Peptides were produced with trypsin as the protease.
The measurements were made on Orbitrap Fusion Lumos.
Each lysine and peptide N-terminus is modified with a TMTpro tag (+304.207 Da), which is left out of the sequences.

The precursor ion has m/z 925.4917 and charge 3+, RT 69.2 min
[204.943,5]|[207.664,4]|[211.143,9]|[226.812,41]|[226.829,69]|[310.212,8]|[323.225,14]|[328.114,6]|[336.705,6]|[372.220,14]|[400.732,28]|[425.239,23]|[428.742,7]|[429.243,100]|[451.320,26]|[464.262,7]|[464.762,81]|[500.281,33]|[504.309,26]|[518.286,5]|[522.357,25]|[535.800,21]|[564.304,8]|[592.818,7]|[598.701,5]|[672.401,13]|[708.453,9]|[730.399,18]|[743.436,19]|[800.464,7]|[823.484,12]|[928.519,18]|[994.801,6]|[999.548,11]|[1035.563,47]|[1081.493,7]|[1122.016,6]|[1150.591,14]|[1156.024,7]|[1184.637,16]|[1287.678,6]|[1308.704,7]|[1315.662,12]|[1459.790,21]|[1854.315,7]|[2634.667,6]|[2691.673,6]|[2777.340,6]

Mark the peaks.
y1 at 451.320 | y2 at 522.357 | y4 at 708.453 | y5 at 823.484 | y7 at 1035.563 | y7++ at 518.286 | y8 at 1150.591 | y11 at 1459.790 | y11++ at 730.399 | b3 at 504.309 | b5 at 672.401 | b6 at 743.436 | b7 at 800.464 | b9 at 928.519 | b10 at 999.548 | b13 at 1184.637 | b14 at 1315.662 | a14 at 1287.678 | int PLV at 310.212 | int DPN(deam) at 328.114 | int PLVD at 425.239

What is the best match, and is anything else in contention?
{"GAAPAAGGAAAGGMPLVDPN(deam)DSVAK": "confident, 98%"}

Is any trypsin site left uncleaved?
None were missed.

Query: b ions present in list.
b3, b5, b6, b7, b9, b10, b13 and b14.

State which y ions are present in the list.
y1, y2, y4, y5, y7, y8 and y11.

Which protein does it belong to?
High-potential iron-sulfur protein (Bd1802, Q6MM43), residues 39 to 63.